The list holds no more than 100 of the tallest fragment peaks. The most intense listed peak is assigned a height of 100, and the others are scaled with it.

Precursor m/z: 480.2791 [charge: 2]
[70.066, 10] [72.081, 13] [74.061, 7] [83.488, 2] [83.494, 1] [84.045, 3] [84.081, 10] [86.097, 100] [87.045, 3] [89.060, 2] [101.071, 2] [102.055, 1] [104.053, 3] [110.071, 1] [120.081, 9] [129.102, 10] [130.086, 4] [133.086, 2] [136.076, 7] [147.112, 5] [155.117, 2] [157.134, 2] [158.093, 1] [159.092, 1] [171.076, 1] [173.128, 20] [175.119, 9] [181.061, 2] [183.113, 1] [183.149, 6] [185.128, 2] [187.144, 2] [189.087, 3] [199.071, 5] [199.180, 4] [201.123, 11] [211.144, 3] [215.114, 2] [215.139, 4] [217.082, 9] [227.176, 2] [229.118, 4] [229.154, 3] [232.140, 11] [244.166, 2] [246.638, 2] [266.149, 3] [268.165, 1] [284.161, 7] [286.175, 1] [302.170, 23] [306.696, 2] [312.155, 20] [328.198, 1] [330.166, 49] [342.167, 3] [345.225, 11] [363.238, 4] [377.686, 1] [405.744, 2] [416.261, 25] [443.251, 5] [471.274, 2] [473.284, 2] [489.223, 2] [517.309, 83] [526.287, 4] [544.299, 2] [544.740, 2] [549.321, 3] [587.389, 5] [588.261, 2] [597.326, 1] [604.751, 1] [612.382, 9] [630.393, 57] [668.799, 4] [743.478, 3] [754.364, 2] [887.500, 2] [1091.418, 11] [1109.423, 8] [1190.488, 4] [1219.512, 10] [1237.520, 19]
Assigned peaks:
74.061  immonium T
86.097  immonium L/I
157.134  AI-CO internal
158.093  y(1)-NH3
175.119  y(1)
185.128  AI internal
187.144  TL-CO internal
189.087  a(2)
199.071  b(2)-H2O
199.180  LL-CO internal
215.114  y(2)-NH3
215.139  TL internal
217.082  b(2)
227.176  LL internal
232.140  y(2)
268.165  LTA-H2O internal
286.175  LTA internal
302.170  a(3)
306.696  y(6)-H2O++
312.155  b(3)-H2O
328.198  y(3)-NH3
330.166  b(3)
345.225  y(3)
363.238  y(7)-H2O++
416.261  y(4)
443.251  b(4)
471.274  precursor-H2O++
517.309  y(5)
526.287  b(5)-H2O
544.299  b(5)
597.326  b(6)-H2O
612.382  y(6)-H2O
630.393  y(6)
743.478  y(7)
Best hit: (fo)-STLLTAIGR
Estimated confidence: fairly confident, 85%
Mods: formylation on the N-terminus
Theoretical neutral mass: 958.5447 Da
Precursor mass error: -1.1 ppm
Cleavages seen: 7 of 8
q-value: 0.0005
Source protein: ABC transporter F family member 1 (ABCF1, Q9FJH6)
Precursor neutral mass: 958.544 Da

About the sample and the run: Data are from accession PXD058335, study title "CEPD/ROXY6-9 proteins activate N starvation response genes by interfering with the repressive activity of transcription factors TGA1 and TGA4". The sample analysed here came from Arabidopsis thaliana. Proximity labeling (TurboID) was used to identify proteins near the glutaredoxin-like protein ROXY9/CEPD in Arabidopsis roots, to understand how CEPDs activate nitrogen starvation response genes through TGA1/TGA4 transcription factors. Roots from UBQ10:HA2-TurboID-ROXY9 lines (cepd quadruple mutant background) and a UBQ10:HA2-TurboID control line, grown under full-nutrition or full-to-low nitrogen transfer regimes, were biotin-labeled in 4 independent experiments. Recorded for this sample: strain: Col-0; material: root; treatment: biotin 150 µM, 1 h; extract: streptavidin pull-down of biotinylated proteins. Digestion was done with trypsin. Instrument = Q Exactive HF. Where isotope peaks gave a fragment's charge, it was converted to its singly charged m/z.